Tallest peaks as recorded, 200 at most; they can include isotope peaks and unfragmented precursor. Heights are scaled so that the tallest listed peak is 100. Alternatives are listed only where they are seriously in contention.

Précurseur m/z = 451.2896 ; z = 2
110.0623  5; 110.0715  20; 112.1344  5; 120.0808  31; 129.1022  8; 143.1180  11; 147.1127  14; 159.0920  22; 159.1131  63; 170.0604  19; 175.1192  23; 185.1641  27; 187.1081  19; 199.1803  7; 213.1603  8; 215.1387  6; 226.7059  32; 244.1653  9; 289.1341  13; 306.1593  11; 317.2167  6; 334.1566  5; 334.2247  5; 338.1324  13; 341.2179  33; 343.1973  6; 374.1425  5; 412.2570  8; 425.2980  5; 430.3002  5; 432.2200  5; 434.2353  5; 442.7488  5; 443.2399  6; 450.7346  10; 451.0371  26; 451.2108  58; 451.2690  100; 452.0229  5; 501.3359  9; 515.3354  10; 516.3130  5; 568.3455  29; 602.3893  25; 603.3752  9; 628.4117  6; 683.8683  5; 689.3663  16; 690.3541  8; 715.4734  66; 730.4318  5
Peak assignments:
y1	147.1127
y3	317.2167
y4	430.3002
y5	501.3359
y6	602.3893
y7	715.4734
b2	187.1081
y1-18	129.1022
a2	159.1131
int TAIG	343.1973
Suggested sequence: SVITAIGIK
Match probability: 99%
Elemental formula: C41H76N10O12 | Calculated mass: 900.5644 Da | Intensity explained: 26% | Protein: Probable ATP-dependent RNA helicase DDX20 (DDX20, Q9UHI6) | Protein positions: 148-156 | Species: Homo sapiens | Observed mass: 900.565 Da | Peptide ends: one end was not made by the enzyme | Stretches of unproven order: S1-V2, G7-I8

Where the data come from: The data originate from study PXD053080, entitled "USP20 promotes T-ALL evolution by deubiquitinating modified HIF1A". The sample originates from Homo sapiens. The study asks which substrates the deubiquitinase USP20 binds in T-cell acute lymphoblastic leukemia, with HIF1A as the candidate. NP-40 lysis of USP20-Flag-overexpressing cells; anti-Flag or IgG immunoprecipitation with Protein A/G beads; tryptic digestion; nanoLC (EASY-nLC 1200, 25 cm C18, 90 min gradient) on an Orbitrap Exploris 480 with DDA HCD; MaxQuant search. Sample conditions: material: cell lysate immunoprecipitate; genotype: USP20-Flag overexpression; treatment: anti-Flag (USP20-Flag) pull-down. Cleavage enzyme: trypsin. Mass spectrometer used: Orbitrap Exploris 480. Note that fragments of known charge are reported as if singly charged.